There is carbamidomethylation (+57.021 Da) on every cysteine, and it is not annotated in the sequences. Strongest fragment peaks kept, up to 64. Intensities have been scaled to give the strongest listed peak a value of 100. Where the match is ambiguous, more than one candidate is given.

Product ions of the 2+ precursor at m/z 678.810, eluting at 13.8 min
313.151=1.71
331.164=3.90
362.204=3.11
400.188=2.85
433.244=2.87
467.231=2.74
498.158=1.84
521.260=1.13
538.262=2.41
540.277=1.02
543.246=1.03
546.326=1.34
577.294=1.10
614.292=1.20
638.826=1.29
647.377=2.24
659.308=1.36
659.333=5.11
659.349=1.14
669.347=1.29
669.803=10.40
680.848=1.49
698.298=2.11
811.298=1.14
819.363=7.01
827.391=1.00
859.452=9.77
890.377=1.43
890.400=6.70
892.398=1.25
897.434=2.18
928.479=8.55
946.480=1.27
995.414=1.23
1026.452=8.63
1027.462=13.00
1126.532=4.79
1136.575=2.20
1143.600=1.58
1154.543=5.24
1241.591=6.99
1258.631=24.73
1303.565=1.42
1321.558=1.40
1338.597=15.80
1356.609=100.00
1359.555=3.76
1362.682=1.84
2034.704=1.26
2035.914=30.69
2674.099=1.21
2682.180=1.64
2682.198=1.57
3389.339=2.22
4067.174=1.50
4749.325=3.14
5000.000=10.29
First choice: ETVHACPLCNR
Confidence: 0.99
Could also be: n/a
Modifications: only the fixed ones
Elemental formula: C54H89N19O18S2
Theoretical neutral mass: 1355.6074 Da
Intensity explained: 16%
Bond coverage: 6 of 10
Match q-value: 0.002
Neutral mass: 1355.605 Da
Peak assignments: [(467.231, "b4"), (538.262, "b5"), (614.292, "y10++"), (659.333, "y5"), (669.803, "p-H2O++"), (698.298, "b6"), (819.363, "y6"), (890.400, "y7"), (1027.462, "y8"), (1126.532, "y9")]

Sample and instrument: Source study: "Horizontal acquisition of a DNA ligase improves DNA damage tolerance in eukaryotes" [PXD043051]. The sample originates from Adineta vaga. Recorded for this sample: material: whole animal soluble protein extract. The digestion used trypsin. The mass spectrometer used for acquisition was timsTOF Pro.